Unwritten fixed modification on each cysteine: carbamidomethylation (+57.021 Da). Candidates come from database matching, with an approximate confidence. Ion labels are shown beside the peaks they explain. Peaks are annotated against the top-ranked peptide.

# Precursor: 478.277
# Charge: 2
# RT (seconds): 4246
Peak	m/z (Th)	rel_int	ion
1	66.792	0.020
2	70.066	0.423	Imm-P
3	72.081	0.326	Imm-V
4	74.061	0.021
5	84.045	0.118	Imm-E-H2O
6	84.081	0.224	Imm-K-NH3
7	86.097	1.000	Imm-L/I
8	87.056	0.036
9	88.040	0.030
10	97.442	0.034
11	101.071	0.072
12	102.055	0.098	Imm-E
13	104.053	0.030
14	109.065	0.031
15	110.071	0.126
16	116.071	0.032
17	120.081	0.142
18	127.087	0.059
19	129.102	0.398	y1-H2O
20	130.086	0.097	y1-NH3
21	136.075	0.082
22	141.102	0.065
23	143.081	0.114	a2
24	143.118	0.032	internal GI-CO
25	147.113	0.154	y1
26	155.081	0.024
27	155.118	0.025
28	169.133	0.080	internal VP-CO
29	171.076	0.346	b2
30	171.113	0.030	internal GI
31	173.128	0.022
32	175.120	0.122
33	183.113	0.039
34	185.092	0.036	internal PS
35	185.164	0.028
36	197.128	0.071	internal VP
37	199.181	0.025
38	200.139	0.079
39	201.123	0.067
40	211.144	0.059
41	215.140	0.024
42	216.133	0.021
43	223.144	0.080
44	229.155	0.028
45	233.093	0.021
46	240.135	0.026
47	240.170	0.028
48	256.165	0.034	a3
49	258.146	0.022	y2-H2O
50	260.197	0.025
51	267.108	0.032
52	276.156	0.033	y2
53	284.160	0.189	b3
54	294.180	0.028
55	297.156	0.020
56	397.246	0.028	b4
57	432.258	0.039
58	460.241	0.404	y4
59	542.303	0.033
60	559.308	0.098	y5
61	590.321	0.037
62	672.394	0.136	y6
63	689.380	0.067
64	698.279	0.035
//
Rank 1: [Delta:H(2)C(2)]-SGILVPSEK
ID confidence: 85%
Also possible: -
Theoretical neutral mass: 954.5386 Da
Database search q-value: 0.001
Source protein: Microtubule-associated protein 2 (Map2, P20357)
Order not fixed by the main ion series: S1-G2, P6-S7

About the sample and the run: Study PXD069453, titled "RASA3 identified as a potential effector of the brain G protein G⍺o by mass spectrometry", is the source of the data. Sample from Mus musculus. Conditions of this sample: material: whole brain lysate immunoprecipitate; treatment: anti-Gαo IP, GTPγS; dose: 100 µM nucleotide; extract: gel plug in-gel tryptic digest. Proteolysis was carried out with trypsin. Instrument used: Q Exactive Plus.